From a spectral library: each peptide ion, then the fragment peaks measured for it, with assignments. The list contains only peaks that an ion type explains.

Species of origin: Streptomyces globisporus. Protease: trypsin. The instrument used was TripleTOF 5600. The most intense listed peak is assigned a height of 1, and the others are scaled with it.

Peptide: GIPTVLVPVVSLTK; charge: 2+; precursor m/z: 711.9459
• m_z:70.067, I:0.172, ion:imm(P)
• m_z:72.083, I:0.072, ion:imm(V)
• m_z:86.098, I:0.212, ion:imm(L/I)
• m_z:143.119, I:0.211, ion:a2
• m_z:171.113, I:0.273, ion:b2
• m_z:280.168, I:0.310, ion:PTV-H2O internal
• m_z:296.198, I:0.143, ion:VPV internal
• m_z:298.175, I:0.361, ion:PTV internal
• m_z:314.210, I:0.066, ion:TVL internal
• m_z:351.199, I:0.049, ion:b4-H2O
• m_z:411.260, I:0.346, ion:IPTV internal
• m_z:448.271, I:0.149, ion:y4
• m_z:450.268, I:0.099, ion:b5-H2O
• m_z:510.327, I:0.098, ion:PTVLV internal
• m_z:547.339, I:0.103, ion:y5
• m_z:626.905, I:0.376, ion:y12²⁺
• m_z:743.471, I:1.000, ion:y7
• m_z:842.537, I:0.423, ion:y8
• m_z:955.611, I:0.400, ion:y9
• m_z:1054.681, I:0.217, ion:y10
• m_z:1155.742, I:0.093, ion:y11
Reliability: 0.99